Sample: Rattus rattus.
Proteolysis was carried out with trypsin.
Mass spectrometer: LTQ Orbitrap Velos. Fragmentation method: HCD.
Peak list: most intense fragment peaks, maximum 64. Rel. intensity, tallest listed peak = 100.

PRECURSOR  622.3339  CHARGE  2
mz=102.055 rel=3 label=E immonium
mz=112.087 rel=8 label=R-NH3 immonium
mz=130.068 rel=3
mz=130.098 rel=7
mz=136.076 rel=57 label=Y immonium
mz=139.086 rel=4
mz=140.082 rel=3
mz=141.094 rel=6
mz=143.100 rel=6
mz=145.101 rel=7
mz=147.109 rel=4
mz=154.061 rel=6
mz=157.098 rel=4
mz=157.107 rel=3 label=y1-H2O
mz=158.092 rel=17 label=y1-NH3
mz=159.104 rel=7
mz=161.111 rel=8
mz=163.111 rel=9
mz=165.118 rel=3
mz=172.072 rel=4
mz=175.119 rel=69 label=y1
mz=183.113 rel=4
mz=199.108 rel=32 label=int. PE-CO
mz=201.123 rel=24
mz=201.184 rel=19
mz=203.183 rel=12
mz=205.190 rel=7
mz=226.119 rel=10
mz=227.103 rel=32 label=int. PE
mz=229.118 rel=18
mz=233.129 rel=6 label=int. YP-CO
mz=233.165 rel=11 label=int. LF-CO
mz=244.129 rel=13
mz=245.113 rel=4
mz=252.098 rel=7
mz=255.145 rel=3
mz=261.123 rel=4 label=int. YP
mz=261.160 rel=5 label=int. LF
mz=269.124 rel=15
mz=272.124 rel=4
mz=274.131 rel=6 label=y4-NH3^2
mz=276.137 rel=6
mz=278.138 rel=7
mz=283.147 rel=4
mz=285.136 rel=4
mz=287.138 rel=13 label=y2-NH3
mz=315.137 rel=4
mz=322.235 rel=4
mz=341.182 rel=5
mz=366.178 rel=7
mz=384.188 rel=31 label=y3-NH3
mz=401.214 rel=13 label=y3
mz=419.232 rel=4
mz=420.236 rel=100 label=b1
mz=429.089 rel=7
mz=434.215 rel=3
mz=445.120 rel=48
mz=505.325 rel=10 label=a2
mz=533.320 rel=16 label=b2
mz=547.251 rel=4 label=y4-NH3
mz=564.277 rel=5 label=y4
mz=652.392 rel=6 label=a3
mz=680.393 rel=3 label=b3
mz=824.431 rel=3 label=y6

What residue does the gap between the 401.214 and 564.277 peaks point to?
Gap 163.063: tyrosine (Y), residue mass 163.063.

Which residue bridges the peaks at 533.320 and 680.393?
Observed difference: 147.073. Matching residue: phenylalanine (F). Residue mass: 147.068.

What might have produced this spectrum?
[+304.2054]-DLFYPER 99%

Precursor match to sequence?
Calc. m/z 622.3348, error -1.5 ppm.

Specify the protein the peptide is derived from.
U3 small nucleolar RNA-associated protein 25 homolog (Utp25, Q5M9G7, Rattus norvegicus), residues 298 to 304.

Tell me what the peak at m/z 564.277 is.
m/z 564.277 is due to y4, that is, the last 4 residues (YPER), charge 1+.

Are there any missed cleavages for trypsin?
No, none.